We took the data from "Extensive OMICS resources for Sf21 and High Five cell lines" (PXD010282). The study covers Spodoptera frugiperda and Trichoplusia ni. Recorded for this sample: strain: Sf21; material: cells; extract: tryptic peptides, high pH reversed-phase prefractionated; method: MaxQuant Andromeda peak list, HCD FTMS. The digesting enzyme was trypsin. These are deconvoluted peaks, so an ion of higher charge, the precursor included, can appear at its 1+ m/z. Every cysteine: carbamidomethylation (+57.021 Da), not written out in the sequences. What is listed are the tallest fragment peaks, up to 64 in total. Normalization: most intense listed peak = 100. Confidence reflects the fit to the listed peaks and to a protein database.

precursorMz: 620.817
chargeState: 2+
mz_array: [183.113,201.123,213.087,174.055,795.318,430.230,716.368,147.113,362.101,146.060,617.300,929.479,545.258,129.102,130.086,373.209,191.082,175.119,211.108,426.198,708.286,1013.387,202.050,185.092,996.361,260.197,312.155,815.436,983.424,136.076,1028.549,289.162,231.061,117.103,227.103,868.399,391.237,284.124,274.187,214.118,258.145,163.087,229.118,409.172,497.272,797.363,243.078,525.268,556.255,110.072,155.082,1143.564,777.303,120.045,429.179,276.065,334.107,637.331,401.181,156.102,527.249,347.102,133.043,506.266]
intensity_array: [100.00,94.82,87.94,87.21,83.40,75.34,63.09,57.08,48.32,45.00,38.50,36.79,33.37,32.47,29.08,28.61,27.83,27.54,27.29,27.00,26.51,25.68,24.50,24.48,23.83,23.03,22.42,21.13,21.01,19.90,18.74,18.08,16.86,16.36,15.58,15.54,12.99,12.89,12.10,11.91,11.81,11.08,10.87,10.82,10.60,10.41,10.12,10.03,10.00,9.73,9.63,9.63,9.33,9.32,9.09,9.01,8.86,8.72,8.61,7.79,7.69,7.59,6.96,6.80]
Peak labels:
175.119: y1 +R
289.162: y2 +N
617.300: y5 +AQE
716.368: y6 +V
815.436: y7 +V
929.479: y8 +N
1028.549: y9 +V
1143.564: y10 +D
213.087: b2 +PD
312.155: b3 +V
426.198: b4 +N
525.268: b5 +V
401.181: y3-NH3
506.266: y9-NH3 2+
409.172: b4-NH3
185.092: a2
497.272: a5
Best candidate: PDVNVVAQENR
Probability correct: 99%
PTMs: none; Chemical formula: C51H85N17O19; Bonds covered: 8 of 10; From protein: E1 ubiquitin-activating enzyme (LOC118269427, A0A2H1X2R9); Location: 530-540; Peptide ends: one end was not made by the enzyme; Order taken from the database: A7-E9